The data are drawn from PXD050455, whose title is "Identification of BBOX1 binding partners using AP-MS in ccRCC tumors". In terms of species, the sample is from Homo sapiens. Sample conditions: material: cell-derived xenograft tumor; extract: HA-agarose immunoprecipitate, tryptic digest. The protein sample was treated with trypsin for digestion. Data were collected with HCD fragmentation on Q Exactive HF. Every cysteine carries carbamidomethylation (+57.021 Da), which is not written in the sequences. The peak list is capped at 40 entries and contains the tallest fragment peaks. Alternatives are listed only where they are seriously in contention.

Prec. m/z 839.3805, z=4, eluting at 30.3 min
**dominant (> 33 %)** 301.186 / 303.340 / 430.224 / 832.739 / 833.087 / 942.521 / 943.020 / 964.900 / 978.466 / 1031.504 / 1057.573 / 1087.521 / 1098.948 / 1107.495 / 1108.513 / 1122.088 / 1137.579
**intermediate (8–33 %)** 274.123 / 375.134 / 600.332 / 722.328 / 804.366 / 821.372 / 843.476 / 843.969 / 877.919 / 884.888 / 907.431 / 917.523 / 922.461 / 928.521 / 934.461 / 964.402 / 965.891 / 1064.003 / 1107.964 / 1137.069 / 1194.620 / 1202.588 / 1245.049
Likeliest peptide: unassigned
Precursor neutral mass: 3353.493 Da